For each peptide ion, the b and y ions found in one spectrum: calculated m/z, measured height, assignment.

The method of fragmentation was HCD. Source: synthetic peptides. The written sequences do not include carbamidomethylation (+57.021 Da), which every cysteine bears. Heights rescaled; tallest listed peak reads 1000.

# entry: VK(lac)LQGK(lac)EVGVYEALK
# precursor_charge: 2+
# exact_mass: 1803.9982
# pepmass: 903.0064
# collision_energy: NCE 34
     mass        RA assignment
=============================
  147.113        72        y1
  260.197        78        y2
  300.192      1000        b2
  331.234       128        y3
  413.276       258        b3
  460.277       106        y4
  464.261        11      b7++
  541.334        34        b4
  591.840        12     b10++
  598.356        28        b5
  623.340       288        y5
  722.408        53        y6
  779.430       375        y7
  798.472        32        b6
  878.498       208        y8
  927.515        31        b7
 1007.541       245        y9
 1083.604        16        b9
 1182.673        13       b10
 1207.657       113       y10
 1264.678       504       y11
 1392.737       163       y12
 1505.821       354       y13
$$$$

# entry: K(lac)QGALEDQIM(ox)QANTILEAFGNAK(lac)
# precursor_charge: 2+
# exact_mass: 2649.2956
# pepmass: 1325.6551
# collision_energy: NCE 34
     mass        RA assignment
=============================
  386.203       721        b3
  457.241       271        b4
  699.367       338        b6
  814.394       259        b7
  942.453       400        b8
 1448.738       530       y13
 1708.857      1000       y15
 1836.916       605       y16
 1951.943       979       y17
$$$$

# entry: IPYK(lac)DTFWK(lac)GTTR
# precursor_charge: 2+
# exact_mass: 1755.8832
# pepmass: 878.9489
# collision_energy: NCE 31
     mass        RA assignment
=============================
  175.119      1000        y1
  211.144       216        b2
  374.207        39        b3
  434.236       305        y4
  574.324        50        b4
  592.291        66      y9++
  634.352       176        y5
  689.350        87        b5
  692.349        47     y10++
  773.880        10     y11++
  820.431       215        y6
  822.407       577     y12++
  937.467         6        b7
  967.500       157        y7
 1068.547        50        y8
 1183.574       333        y9
 1383.690       202       y10
 1546.754       204       y11
$$$$

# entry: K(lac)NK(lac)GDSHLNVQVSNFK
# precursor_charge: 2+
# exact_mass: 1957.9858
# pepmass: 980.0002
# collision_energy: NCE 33
     mass        RA assignment
=============================
  147.113       368        y1
  294.181       727        y2
  315.166       696        b2
  408.224       316        y3
  495.256      1000        y4
  515.282       516        b3
  569.778       256      b9++
  594.325       416        y5
  619.312       154     b10++
  683.341        86     b11++
  687.331       128        b5
  722.383       355        y6
  821.452       264        y7
  822.921       298     y14++
  879.942       144     y15++
  911.422       349        b7
  935.495       415        y8
 1024.506       387        b8
 1048.579       329        y9
 1138.549       351        b9
 1185.637       146       y10
 1237.617       617       b10
 1272.670       230       y11
 1365.676       370       b11
 1444.718       365       y13
 1464.744       243       b12
 1665.819       126       b14
$$$$

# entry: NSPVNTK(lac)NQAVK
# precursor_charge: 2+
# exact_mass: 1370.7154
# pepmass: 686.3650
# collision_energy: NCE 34
     mass        RA assignment
=============================
  147.113       200        y1
  202.082       154        b2
  246.181       107        y2
  299.135       104        b3
  317.218        79        y3
  398.203        57        b4
  430.745        15      y7++
  445.277        67        y4
  464.230         8      b8++
  487.767        20      y8++
  512.246        13        b5
  537.301        31      y9++
  559.320       198        y5
  585.828       506     y10++
  613.294         8        b6
  629.344        32     y11++
  759.436       211        y6
  813.410         6        b7
  860.484       308        y7
  974.527      1000        y8
 1073.595       282        y9
 1126.549         4       b10
 1170.648       369       y10
$$$$

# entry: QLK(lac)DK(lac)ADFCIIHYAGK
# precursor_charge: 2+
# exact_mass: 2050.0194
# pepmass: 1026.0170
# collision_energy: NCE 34
     mass        RA assignment
=============================
  147.113       653        y1
  204.134       304        y2
  242.150       377        b2
  275.171       277        y3
  438.235       513        y4
  442.266       225        b3
  557.293       271        b4
  575.294      1000        y5
$$$$

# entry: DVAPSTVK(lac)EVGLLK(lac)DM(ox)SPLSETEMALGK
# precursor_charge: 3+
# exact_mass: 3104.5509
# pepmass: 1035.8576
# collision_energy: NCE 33
     mass        RA assignment
=============================
  147.113       800        y1
  204.134       578        y2
  215.103       571        b2
  286.140       820        b3
  317.218       497        y3
  388.255       342        y4
  648.339       345        y6
  878.429       313        y8
  965.461       330        y9
 1175.598      1000       y11
 1262.630       339       y12
$$$$

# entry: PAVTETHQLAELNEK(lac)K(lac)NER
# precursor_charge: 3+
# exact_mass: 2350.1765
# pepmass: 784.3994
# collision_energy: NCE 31
     mass        RA assignment
=============================
  169.097      1000        b2
  175.119       320        y1
  268.166       204        b3
  304.162        54        y2
  309.664         3      y4++
  368.685        30      b7++
  369.213        63        b4
  409.722        16      y5++
  418.204       234        y3
  432.714       636      b8++
  489.256       210      b9++
  498.256        40        b5
  524.775       185     b10++
  531.265        27      y7++
  587.807        21      y8++
  589.296       326     b11++
  599.304        31        b6
  618.321       284        y4
  645.838        29     b12++
  687.847        58     y10++
  702.859        27     b13++
  736.362       109        b7
  767.381       335     b14++
  808.418        35     y12++
  818.437       370        y5
  864.421        64        b8
  867.439        41     b15++
  876.947        50     y13++
  927.471        95     y14++
  947.479       302        y6
  977.505        88        b9
  991.993         4     y15++
 1024.518         6     b17++
 1042.516       143     y16++
 1048.542       138       b10
 1061.522       438        y7
 1092.051       134     y17++
 1127.569       153     y18++
 1174.606       107        y8
 1177.585       162       b11
 1290.669        30       b12
 1303.649       160        y9
 1374.686       145       y10
 1404.712         6       b13
 1487.770        78       y11
 1533.754         7       b14
 1615.829        35       y12
 1752.887        14       y13
$$$$

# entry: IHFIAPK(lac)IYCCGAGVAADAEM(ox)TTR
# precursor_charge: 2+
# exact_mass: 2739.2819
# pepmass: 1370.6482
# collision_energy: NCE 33
     mass        RA assignment
=============================
  251.150       632        b2
  398.219      1000        b3
  511.303       196        b4
  582.340       254        b5
  724.329       103        y6
 1137.521        82       y11
$$$$

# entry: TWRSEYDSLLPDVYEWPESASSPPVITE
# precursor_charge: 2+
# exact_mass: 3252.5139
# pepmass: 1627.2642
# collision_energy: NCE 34
     mass        RA assignment
=============================
  655.366      1000        y6
  938.400       354        b7
 1138.516       170        b9
 1251.600       287       b10
 1463.680       177       b12
$$$$